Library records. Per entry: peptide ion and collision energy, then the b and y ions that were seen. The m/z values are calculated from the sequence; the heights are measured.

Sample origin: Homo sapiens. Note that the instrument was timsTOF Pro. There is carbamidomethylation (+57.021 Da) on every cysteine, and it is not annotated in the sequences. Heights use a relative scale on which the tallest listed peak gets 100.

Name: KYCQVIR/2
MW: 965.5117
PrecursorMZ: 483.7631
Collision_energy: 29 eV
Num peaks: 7
288.203 66 y2
387.271 38 y3
515.330 76 y4
580.255 34 b4
675.361 100 y5
679.323 12 b5
838.424 73 y6

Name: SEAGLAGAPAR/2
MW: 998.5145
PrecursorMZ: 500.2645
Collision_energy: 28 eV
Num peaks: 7
345.140 82 b4
414.246 61 y4
471.267 58 y5
542.305 100 y6
655.389 50 y7
712.410 37 y8
783.447 82 y9

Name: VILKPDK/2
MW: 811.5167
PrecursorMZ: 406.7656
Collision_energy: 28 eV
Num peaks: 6
262.140 76 y2
359.193 100 y3
487.287 41 y4
551.392 36 b5
600.372 72 y5
713.456 33 y6

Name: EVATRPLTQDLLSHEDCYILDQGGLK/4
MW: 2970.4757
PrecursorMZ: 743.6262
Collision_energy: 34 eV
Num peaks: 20
229.118 45 b2
374.240 19 y4
502.298 18 y5
557.304 25 b5
612.833 46 b11^2
617.325 59 y6
641.311 20 y11^2
730.409 100 y7
817.878 21 y14^2
843.493 47 y8
868.489 14 b8
874.420 27 y15^2
903.455 35 b16^2
983.470 37 b17^2
988.475 30 y17^2
1052.504 14 y18^2
1065.002 8 b18^2
1121.544 3 b19^2
1166.587 15 y10
1299.629 21 b22^2

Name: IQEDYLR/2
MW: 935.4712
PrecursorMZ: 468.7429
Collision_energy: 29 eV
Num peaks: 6
288.203 22 y2
451.266 60 y3
566.293 63 y4
695.336 100 y5
762.367 26 b6
823.394 72 y6

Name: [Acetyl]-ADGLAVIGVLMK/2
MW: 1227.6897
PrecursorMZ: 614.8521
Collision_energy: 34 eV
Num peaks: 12
286.103 67 b3
391.237 50 y3
399.187 52 b4
470.225 26 b5
547.327 100 y5
569.293 57 b6
660.411 35 y6
759.480 48 y7
830.517 36 y8
838.467 29 b9
1000.622 11 y10
1115.649 36 y11

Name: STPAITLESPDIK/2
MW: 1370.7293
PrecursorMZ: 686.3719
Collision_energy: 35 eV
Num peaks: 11
357.177 36 b4
472.277 19 y4
559.309 43 y5
684.393 31 b7
688.351 20 y6
801.435 30 y7
900.467 42 b9
902.483 100 y8
1015.567 33 y9
1086.604 8 y10
1183.657 27 y11

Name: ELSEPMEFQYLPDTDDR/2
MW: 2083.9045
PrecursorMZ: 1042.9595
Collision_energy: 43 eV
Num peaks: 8
459.209 58 b4
506.221 100 y4
718.300 79 y6
831.384 100 y7
963.413 83 b8
994.448 42 y8
1091.471 41 b9
1122.506 54 y9

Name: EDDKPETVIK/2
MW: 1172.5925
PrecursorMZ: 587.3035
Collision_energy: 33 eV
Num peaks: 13
260.197 45 y2
359.265 32 y3
460.313 23 y4
488.199 45 b4
585.251 31 b5
686.408 100 y6
714.294 45 b6
814.503 34 y7
815.342 42 b7
914.410 24 b8
929.530 32 y8
1027.494 9 b9
1044.557 24 y9

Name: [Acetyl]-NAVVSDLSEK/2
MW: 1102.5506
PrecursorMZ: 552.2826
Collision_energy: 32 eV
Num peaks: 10
276.155 62 y2
327.166 26 b3
363.187 46 y3
476.271 47 y4
513.267 52 b5
628.294 100 b6
741.378 21 b7
828.410 68 b8
876.467 21 y8
957.452 14 b9

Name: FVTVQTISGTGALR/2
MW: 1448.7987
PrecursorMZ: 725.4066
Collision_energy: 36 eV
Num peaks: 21
247.144 4 b2
288.203 4 y2
348.192 32 b3
359.240 6 y3
416.262 10 y4
447.260 9 b4
517.309 6 y5
574.331 45 y6
575.319 17 b5
661.363 95 y7
676.366 12 b6
774.447 70 y8
789.451 6 b7
875.495 100 y9
876.483 12 b8
933.504 2 b9
1003.553 94 y10
1034.552 4 b10
1102.621 23 y11
1203.669 26 y12
1302.738 2 y13

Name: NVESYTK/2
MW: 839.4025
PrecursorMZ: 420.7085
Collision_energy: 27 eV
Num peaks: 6
214.119 65 b2
248.160 78 y2
411.224 38 y3
498.256 87 y4
627.298 100 y5
726.367 26 y6

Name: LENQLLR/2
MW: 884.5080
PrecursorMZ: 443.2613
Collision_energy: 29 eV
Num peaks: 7
288.203 47 y2
401.287 42 y3
485.235 33 b4
529.346 10 y4
598.320 54 b5
643.389 100 y5
772.431 67 y6